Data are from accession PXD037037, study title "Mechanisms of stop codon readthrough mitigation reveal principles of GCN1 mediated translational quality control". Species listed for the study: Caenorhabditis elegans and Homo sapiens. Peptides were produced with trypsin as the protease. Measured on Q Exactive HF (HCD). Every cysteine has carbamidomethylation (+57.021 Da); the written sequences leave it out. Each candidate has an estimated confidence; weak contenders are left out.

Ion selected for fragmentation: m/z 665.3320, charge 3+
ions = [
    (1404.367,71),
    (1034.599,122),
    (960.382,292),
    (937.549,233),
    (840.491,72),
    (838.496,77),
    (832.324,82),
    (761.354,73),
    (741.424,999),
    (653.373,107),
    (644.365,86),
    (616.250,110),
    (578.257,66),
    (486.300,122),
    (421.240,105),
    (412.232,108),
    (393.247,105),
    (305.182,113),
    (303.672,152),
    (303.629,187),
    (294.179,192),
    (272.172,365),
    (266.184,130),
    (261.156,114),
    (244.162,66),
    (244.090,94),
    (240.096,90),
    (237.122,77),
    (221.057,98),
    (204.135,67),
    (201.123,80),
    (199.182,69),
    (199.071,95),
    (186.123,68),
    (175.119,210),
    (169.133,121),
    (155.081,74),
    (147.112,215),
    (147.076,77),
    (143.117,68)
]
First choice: KDNEESEQPPVPGTPTLR
Reliability: 99%
Alternatives: none
Modifications: none
Backbone bonds with an ion: 10 of 17
From protein: ATP-binding cassette sub-family C member 4 (ABCC4, O15439)
Location: 633-650
Species: Homo sapiens
Precursor neutral mass: 1992.974 Da
Order taken from the database: K1-E5, S6-E7, P15-L17
Peak annotations: 155.081 -> int PG, 175.119 -> y1, 186.123 -> y3-H2O²⁺, 244.090 -> int NE, 294.179 -> y5²⁺, 412.232 -> y8-NH3²⁺, 486.300 -> y4, 616.250 -> b5, 644.365 -> y6, 741.424 -> y7, 832.324 -> b7, 840.491 -> y8, 937.549 -> y9, 960.382 -> b8, 1034.599 -> y10